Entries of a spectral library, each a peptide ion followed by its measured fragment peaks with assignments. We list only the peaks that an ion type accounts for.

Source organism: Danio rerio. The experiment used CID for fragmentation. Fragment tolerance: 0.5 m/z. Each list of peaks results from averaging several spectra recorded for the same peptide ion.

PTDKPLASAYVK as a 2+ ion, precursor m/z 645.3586
```text
314.00/9.0 [b3]
424.20/4.4 [b4-H2O]
442.20/14.1 [b4]
443.20/4.7 [b4 isotope]
480.40/7.2 [y4]
488.80/13.9 [y9++]
546.40/5.0 [y10++]
567.40/9.2 [y5]
568.40/4.3 [y5 isotope]
635.40/4.7 [b6-NH3]
636.40/92.2 [prec-H2O++]
723.40/5.8 [b7]
751.40/5.5 [y7]
810.40/4.3 [b8]
848.60/100.0 [y8]
849.60/42.5 [y8 isotope]
881.60/4.3 [b9]
976.60/12.1 [y9]
977.60/5.9 [y9 isotope]
1044.60/7.4 [b10]
1091.60/5.6 [y10]
1092.60/4.3 [y10 isotope]
1143.60/7.8 [b11]
1144.60/6.0 [b11 isotope]
```
Reliability: 0.99

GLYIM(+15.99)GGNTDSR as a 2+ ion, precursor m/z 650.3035
```text
262.00/37.2 [y2]
334.20/27.2 [b3]
377.20/13.2 [y3]
447.20/11.2 [b4]
478.20/13.7 [y4]
483.80/40.8 [y9++]
565.20/58.8 [y10++]
592.20/11.4 [y5]
594.40/46.3 [b5]
633.40/19.3 [b6-H2O]
641.20/47.1 [prec-H2O++]
706.40/100.0 [y7]
708.40/15.5 [b7]
836.40/7.9 [y8-NH3]
853.40/83.5 [y8]
905.40/12.4 [b9-H2O]
966.40/26.9 [y9]
1038.40/19.7 [b10]
1039.40/8.8 [b10 isotope]
1129.60/9.2 [y10]
```
Reliability: 0.99

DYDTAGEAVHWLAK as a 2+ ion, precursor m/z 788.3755
```text
495.00/33.0 [b4]
517.20/50.0 [y4]
591.60/56.2 [y11++]
649.20/22.5 [y12++]
654.20/64.5 [y5]
731.20/64.6 [y13++]
753.20/38.8 [y6]
779.60/78.8 [prec-H2O++]
824.40/79.5 [y7]
1010.40/100.0 [y9]
1245.40/23.2 [b11]
1358.40/29.2 [b12]
1429.40/33.9 [b13]
```
Reliability: 0.99